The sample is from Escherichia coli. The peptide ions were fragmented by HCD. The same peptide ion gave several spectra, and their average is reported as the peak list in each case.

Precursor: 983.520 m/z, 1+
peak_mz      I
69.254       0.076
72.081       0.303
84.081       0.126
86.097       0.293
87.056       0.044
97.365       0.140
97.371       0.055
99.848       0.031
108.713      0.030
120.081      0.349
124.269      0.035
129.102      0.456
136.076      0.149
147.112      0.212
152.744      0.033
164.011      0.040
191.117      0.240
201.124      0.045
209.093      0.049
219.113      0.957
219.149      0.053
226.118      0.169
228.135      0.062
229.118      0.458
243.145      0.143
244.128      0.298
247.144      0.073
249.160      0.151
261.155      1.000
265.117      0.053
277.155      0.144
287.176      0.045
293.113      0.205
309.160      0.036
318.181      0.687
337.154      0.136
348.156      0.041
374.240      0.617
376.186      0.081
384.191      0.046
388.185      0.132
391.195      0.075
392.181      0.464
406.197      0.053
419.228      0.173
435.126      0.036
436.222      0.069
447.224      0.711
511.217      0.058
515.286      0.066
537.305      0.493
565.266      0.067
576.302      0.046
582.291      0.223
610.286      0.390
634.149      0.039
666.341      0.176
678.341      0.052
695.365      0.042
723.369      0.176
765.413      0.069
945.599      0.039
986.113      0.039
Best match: AFVEYLNK
Reliability: 99%
Molecular formula: C47H70N10O13 | Monoisotopic mass: 982.5124 Da | Matched intensity: 85% | Protein match: DNA gyrase subunit B (gyrB, P0AES6) | Position in protein: 224-231 | Organism: Escherichia coli
Ion assignments: 72.081 imm(V) | 84.081 imm(K-NH3) | 86.097 imm(L/I) | 87.056 imm(N) | 120.081 imm(F) | 129.102 y1-H2O | 136.076 imm(Y) | 147.112 y1 | 191.117 a2 | 201.124 internal VE-CO | 219.113 b2 | 219.149 internal FV-CO | 228.135 internal LN | 229.118 internal VE | 243.145 y2-H2O | 247.144 internal FV | 249.160 internal YL-CO | 261.155 y2 | 265.117 internal EY-CO | 277.155 internal YL | 293.113 internal EY | 318.181 b3 | 374.240 y3 | 376.186 internal FVE | 388.185 internal EYL-H2O | 391.195 internal YLN | 392.181 internal VEY | 406.197 internal EYL | 419.228 a4 | 447.224 b4 | 537.305 y4 | 582.291 a5 | 610.286 b5 | 666.341 y5 | 723.369 b6 | 765.413 y6